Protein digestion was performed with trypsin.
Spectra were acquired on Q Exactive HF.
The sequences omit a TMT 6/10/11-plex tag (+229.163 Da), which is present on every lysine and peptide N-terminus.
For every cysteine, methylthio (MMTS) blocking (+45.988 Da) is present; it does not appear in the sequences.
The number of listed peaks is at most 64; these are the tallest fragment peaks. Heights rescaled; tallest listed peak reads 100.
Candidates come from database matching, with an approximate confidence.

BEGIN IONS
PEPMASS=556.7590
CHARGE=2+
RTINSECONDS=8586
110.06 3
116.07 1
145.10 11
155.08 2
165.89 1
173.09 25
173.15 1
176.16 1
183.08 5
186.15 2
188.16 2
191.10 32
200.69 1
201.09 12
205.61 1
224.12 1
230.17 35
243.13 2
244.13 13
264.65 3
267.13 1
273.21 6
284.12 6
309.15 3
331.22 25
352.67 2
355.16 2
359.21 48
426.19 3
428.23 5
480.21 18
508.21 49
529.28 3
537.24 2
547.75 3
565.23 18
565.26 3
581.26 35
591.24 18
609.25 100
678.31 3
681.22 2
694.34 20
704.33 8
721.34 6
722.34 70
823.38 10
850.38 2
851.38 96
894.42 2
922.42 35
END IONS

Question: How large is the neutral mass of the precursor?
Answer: Evaluating 2 × (m/z − 1.00728) gives 1111.503 Da.

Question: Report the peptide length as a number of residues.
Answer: The peptide has 8 residues.

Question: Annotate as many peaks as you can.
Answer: 191.10: y_2+ +TA, 359.21: b_1+ +E, 508.21: b_2+ +C, 609.25: b_3+ +T, 722.34: b_4+ +I, 851.38: b_5+ +E, 922.42: b_6+ +A, 173.09: y_2-H2O+, 244.13: y_3-H2O+, 591.24: b_3-H2O+, 704.33: b_4-H2O+, 331.22: a_1+, 480.21: a_2+, 581.26: a_3+, 694.34: a_4+, 823.38: a_5+, 894.42: a_6+, 547.75: precursor-H2O++, 183.08: int(EA-H2O), 201.09: int(EA), 243.13: int(IE), 230.17: cleaved tag

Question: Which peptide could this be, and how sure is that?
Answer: ECTIEATA
Est. probability: 0.99

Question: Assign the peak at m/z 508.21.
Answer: The ion b_2+ gives the peak at m/z 508.21; it corresponds to the first 2 residues (EC), charge 1+.